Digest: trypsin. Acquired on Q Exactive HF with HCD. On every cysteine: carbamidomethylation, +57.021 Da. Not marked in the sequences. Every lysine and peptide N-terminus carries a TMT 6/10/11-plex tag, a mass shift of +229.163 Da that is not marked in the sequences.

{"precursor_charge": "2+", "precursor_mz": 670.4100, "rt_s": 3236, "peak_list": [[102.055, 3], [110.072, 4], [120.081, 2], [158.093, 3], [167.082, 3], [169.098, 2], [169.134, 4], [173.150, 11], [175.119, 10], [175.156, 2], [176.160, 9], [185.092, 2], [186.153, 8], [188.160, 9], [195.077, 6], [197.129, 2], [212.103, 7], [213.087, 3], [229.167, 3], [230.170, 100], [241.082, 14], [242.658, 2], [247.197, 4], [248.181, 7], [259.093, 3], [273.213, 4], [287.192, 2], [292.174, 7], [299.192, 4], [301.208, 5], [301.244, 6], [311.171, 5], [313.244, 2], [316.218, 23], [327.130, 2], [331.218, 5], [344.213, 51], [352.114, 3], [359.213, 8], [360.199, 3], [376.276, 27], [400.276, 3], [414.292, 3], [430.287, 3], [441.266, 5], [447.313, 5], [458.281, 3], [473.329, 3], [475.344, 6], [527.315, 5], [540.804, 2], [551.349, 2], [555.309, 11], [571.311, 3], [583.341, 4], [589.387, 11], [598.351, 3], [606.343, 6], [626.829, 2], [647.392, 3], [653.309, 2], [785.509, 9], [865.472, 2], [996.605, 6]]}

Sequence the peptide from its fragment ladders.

The 2+ precursor ion, m/z 670.4100, has neutral mass 1338.805 Da.

Stepping through the y ions from the C-terminus, beginning from water plus a proton (19.018):
y1 376.276: +357.258 = K(+229.16)
y2 475.344: +99.068 = V
y3 589.387: +114.043 = N
y5 785.509: +196.122 = a gap that may be P + V (this step gives no order)
y7 996.605: +211.096 = a gap that may be N + P (this step gives no order)
Delta (MH+ - last y): 343.21 = N with the terminal +229.16

From a start of one proton (1.007), the b ions read from the N-terminal end:
b1 344.213: +343.206 = N with the terminal +229.16
b2 441.266: +97.053 = P
b3 555.309: +114.043 = N
b? 865.472: +310.163 = an unresolved gap
MH+ less water exceeds the last b ion by 456.33, corresponding to a gap that may be K(+229.16) + V (this step gives no order)

Combined: NPN<196.122>NVK. These steps give only the mass of each gap.

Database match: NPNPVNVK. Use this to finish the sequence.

196.122 Da is PV, whose residues add up to 196.121.
Whole peptide: calculated 1338.803 Da, measured 1338.805.

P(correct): 99%
Ion assignments: 230.170 [intact tag], 311.171 [int. NPV], 316.218 [a1], 344.213 [b1], 376.276 [y1], 441.266 [b2], 475.344 [y2], 527.315 [a3], 555.309 [b3], 589.387 [y3], 785.509 [y5], 865.472 [b6], 996.605 [y7]